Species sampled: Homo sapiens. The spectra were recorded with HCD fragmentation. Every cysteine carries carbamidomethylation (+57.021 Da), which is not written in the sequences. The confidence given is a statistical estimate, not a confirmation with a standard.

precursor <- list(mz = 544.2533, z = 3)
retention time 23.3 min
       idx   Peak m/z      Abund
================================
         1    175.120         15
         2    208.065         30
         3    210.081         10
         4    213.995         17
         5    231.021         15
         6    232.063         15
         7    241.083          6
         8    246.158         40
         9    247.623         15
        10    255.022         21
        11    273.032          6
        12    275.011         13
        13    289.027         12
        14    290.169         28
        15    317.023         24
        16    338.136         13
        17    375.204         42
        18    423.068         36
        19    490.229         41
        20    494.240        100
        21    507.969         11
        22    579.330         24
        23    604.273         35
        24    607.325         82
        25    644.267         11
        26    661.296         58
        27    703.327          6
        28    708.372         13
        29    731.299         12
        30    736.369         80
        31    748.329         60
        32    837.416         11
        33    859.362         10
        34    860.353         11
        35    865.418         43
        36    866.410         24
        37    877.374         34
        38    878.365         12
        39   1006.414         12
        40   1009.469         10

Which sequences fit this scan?
EPERIEESGNDEAR (99%)

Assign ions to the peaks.
y1 = 175.12, y2 = 246.16, b4-H2O^2 = 247.62, b3-H2O = 338.14, y3 = 375.20, y4 = 490.23, b4-H2O = 494.24, y5 = 604.27, b5-H2O = 607.33, y6-NH3 = 644.27, y6 = 661.30, y7-NH3 = 731.30, b6-H2O = 736.37, y7 = 748.33, y8-H2O = 859.36, y8-NH3 = 860.35, b7-H2O = 865.42, y8 = 877.37, y9 = 1006.41, b9-H2O = 1009.47

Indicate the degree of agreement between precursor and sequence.
That is an error of +9.2 ppm, since the calculated m/z is 544.2483.

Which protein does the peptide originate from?
SWI/SNF complex subunit SMARCC2 (SMARCC2, Q8TAQ2), residues 747 to 760.

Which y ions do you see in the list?
y1, y2, y3, y4, y5, y6, y7, y8 and y9.

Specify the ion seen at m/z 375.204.
Peak at m/z 375.204, assigned y3: the last 3 residues (EAR), charge 1+.